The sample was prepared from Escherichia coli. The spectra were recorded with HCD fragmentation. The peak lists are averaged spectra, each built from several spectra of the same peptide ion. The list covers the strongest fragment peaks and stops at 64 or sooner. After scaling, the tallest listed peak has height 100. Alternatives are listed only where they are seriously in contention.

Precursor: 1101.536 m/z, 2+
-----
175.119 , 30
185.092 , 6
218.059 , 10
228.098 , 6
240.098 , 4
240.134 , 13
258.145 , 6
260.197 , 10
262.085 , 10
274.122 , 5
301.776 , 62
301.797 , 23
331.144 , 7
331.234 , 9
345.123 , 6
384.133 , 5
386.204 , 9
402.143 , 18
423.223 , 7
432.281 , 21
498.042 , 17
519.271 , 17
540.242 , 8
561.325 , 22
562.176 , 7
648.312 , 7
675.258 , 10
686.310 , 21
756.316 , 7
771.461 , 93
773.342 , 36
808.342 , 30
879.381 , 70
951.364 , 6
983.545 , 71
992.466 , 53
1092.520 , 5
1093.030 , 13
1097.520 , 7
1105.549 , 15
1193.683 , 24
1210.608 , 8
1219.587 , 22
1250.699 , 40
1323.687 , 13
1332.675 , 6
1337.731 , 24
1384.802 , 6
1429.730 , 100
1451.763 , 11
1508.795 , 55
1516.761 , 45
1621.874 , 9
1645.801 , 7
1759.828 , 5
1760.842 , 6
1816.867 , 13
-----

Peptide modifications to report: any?
Yes, it bears carbamidomethylation on C14.

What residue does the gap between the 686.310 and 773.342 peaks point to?
The spacing of 87.032 matches serine (S), whose residue mass is 87.032.

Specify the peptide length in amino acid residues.
Residue count: 19.

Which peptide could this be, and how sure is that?
1. KEQGNESPLNIIAC(cam)ENMVR (prob. 99%)

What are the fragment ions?
y1 = 175.119, internal SP = 185.092, b2-H2O = 240.134, b2 = 258.145, b3 = 386.204, y4 = 519.271, b5-NH3 = 540.242, y5 = 648.312, b6 = 686.310, b7-NH3 = 756.316, b7 = 773.342, y6 = 808.342, y7 = 879.381, y8 = 992.466, p-H2O^2 = 1092.520, p-NH3^2 = 1093.030, b10 = 1097.520, y9 = 1105.549, b11 = 1210.608, y10 = 1219.587, b12 = 1323.687, y11 = 1332.675, y12 = 1429.730, y13 = 1516.761, y14 = 1645.801, y16 = 1816.867

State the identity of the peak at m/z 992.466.
The signal at m/z 992.466 corresponds to y8, namely the last 8 residues (IACENMVR), charge 1+.

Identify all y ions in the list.
y1, y4, y5, y6, y7, y8, y9, y10, y11, y12, y13, y14 and y16.